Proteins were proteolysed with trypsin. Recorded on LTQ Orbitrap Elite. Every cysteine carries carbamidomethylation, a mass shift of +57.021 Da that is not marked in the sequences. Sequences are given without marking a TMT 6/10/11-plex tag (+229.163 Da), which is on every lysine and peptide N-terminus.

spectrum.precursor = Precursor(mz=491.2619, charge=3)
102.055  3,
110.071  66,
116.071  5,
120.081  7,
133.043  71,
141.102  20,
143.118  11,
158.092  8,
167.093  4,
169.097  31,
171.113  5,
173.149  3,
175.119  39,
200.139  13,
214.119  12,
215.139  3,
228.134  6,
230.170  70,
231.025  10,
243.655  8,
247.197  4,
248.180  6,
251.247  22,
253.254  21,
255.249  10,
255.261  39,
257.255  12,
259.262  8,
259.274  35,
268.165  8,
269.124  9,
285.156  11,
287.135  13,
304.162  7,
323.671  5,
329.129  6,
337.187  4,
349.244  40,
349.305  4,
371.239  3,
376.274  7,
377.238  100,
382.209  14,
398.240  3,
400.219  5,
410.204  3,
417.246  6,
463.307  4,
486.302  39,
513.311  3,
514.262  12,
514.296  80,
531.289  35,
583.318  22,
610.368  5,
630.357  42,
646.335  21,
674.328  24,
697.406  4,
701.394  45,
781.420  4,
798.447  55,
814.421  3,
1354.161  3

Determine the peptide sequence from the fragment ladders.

Neutral precursor mass: 1470.764 Da, from m/z 491.2619 at charge 3+.

The y series goes from the C-terminus, and its starting value is water plus a proton (19.018):
y1 175.119: +156.101 = R
y2 304.162: +129.043 = E
y3 417.246: +113.084 = L/I
y4 531.289: +114.043 = N
y5 630.357: +99.068 = V
y6 701.394: +71.037 = A
y7 798.447: +97.053 = P
Subtracting the last y ion from MH+: 673.32 = an unread stretch

b series read N-terminus first; origin at a proton (1.007):
b1 377.238: +376.231 = F with the terminal +229.16
b2 514.296: +137.058 = H
b3 674.328: +160.032 = C(+57.02)

The matched sequence, FHCPAVNIER, has a theoretical mass of 1470.760 Da. Telling L from I takes more than these masses.

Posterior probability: 99%
Labelled peaks:
102.055,immonium E
110.071,immonium H
120.081,immonium F
133.043,immonium C(cam)
141.102,int. PA-CO
143.118,int. AV-CO
158.092,y1-NH3
169.097,int. PA
171.113,int. AV
175.119,y1
200.139,int. NI-CO
214.119,int. VN
228.134,int. NI
230.170,intact tag
268.165,int. PAV
285.156,int. AVN
287.135,y2-NH3
304.162,y2
329.129,int. CPA
349.244,a1
377.238,b1
382.209,int. PAVN
398.240,int. AVNI
400.219,y3-NH3
417.246,y3
486.302,a2
514.262,y4-NH3
514.296,b2
531.289,y4
630.357,y5
646.335,a3
674.328,b3
701.394,y6
781.420,y7-NH3
798.447,y7